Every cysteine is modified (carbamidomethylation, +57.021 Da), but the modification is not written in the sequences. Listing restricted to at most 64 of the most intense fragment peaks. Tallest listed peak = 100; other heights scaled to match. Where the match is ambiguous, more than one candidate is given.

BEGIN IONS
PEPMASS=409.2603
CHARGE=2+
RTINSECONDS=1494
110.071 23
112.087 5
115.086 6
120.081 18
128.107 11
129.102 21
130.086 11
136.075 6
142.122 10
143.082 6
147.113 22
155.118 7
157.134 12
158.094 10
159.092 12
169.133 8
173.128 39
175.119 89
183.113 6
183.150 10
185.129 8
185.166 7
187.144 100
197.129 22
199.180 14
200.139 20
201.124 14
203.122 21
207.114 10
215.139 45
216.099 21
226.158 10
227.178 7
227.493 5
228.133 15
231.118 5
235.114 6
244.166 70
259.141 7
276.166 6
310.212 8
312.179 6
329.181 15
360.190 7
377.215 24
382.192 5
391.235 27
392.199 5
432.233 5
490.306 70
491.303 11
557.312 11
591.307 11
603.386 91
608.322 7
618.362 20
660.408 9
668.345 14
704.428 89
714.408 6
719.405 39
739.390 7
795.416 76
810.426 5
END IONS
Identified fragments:
mz,ion
112.09,imm R-NH3
158.09,y1-NH3+
175.12,y1+
187.14,a2+
197.13,b2-H2O+
215.14,b2+
259.14,y2-NH3+
276.17,y2+
310.21,b3-H2O+
360.19,y3-NH3+
377.22,y3+
490.31,y4+
603.39,y5+
704.43,y6+
Best hit: ITILTTR, probability 0.99
Modifications: none
Chemical formula: C36H68N10O11
Bond coverage: 6 of 6
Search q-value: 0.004
Precursor neutral mass: 816.506 Da
Peptide ends: one end was not made by the enzyme

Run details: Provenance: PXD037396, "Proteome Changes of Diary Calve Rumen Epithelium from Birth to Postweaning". The sample originates from Bos taurus. Sample details: strain: Holstein; material: rumen epithelium. Proteolysis was carried out with trypsin. Note that the data were acquired on Q Exactive HF with HCD fragmentation.